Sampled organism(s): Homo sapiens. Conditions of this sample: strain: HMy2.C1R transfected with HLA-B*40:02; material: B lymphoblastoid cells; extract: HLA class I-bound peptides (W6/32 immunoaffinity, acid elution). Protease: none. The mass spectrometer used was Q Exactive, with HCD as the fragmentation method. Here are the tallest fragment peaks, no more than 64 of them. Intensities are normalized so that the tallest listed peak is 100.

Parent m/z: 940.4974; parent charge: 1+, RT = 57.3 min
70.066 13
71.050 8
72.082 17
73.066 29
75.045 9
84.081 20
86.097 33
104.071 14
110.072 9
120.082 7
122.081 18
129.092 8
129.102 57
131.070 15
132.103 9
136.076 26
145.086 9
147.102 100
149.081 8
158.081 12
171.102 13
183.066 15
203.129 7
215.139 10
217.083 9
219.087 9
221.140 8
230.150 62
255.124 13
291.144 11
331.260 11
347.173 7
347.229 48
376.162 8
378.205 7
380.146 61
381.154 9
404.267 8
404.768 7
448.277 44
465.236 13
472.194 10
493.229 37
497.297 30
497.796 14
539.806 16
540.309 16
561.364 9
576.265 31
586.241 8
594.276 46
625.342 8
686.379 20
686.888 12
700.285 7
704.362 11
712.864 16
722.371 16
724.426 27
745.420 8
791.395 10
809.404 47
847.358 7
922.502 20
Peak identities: 132.103 y1; 347.229 y3; 448.277 y4; 561.364 y5; 724.426 y6; 217.083 b2; 380.146 b3; 493.229 b4; 594.276 b5; 722.371 b6; 809.404 b7; 576.265 b5-H2O; 704.362 b6-H2O; 791.395 b7-H2O; 465.236 a4; 922.502 p-H2O; 378.205 internal YLT; 84.081 imm(K-NH3); 86.097 imm(L/I); 136.076 imm(Y)
Peptide call: TDYLTKSL (confidence 0.99)
Calculated mass: 939.4913 Da; Precursor mass error: -1.3 ppm; Share of listed intensity explained: 43%; Cleavages seen: 6 of 7; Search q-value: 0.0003; Source protein: A-kinase anchor protein 11 (AKAP11, Q9UKA4); Neutral mass: 939.490 Da; Order not shown by the fragments: T1-D2